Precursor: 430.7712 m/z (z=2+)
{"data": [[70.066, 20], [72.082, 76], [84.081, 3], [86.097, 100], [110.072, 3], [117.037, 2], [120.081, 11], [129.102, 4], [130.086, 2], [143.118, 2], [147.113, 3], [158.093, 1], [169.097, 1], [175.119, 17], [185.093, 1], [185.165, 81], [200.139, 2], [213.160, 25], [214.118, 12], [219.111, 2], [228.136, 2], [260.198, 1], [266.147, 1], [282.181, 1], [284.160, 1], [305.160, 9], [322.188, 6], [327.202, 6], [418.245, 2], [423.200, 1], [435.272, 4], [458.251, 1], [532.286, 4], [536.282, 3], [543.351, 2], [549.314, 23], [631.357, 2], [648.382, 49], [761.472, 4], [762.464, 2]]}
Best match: VIVNIFR (confidence 0.99)
Formula: C41H69N11O9; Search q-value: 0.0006; Order not fixed by the main ion series: none
Fragment annotation: imm. V = 72.082, imm. L/I = 86.097, imm. F = 120.081, y(1)-NH3 = 158.093, y(1) = 175.119, a(2) = 185.165, NI-CO internal = 200.139, b(2) = 213.160, VN internal = 214.118, NI internal = 228.136, y(2)-NH3 = 305.160, y(2) = 322.188, IVN internal = 327.202, y(3)-NH3 = 418.245, y(3) = 435.272, y(4)-NH3 = 532.286, y(4) = 549.314, y(5)-NH3 = 631.357, y(5) = 648.382, y(6) = 761.472

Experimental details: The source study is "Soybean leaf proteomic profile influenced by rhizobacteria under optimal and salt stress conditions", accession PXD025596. Sample from Glycine max. Sample conditions: material: leaf; setting: growth chamber, vermiculite; time: 28 days after planting. The proteins underwent trypsin digestion. The instrument in this experiment was Q Exactive HF.